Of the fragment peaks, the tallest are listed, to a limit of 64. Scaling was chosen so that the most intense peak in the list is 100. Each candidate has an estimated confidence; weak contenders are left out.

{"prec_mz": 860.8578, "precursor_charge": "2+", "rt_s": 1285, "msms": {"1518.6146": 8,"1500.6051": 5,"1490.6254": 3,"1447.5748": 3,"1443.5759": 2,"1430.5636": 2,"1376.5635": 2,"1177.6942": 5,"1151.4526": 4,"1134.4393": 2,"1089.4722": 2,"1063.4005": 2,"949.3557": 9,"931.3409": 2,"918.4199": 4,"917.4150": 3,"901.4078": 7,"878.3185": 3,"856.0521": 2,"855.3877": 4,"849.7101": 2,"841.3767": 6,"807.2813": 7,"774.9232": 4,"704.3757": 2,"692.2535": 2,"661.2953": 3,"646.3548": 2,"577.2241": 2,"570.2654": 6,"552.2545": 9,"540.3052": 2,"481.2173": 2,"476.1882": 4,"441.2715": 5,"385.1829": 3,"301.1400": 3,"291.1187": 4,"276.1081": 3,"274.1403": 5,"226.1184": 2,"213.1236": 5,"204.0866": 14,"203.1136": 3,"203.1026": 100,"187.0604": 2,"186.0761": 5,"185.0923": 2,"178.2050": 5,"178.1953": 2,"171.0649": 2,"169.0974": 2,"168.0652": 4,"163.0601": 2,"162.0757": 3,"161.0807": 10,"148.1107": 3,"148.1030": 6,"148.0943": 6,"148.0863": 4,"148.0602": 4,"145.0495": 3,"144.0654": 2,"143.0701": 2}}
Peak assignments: 169.0974 (internal-AP) | 185.0923 (y2-18) | 203.1026 (y2) | 226.1184 (internal-GAP) | 274.1403 (y3) | 385.1829 (b6) | 481.2173 (b8-18) | 552.2545 (b9-18) | 570.2654 (b9) | 577.2241 (internal-PSYGGD) | 917.4150 (b12) | 949.3557 (y10-18) | 1151.4526 (y12) | 1447.5748 (b18) | 1490.6254 (a19) | 1500.6051 (b19-18) | 1518.6146 (b19)
Candidates:
- GAGGAAGGAPSYGGDDDAAPS (confidence 0.90)
Theoretical neutral mass: 1719.6972 Da
Mass error: +2.2 ppm
Explained intensity: 48%
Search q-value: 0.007
Measured neutral mass: 1719.701 Da
Order taken from the database: G1-A6, G7-A9, P10-Y12, G13-A18, P20-S21

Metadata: Derived from Physcomitrium patens. Recorded for this sample: material: gametophore; extract: endogenous peptides. Protease digestion: not performed. The mass spectrometer used was Q Exactive HF, with HCD as the fragmentation method.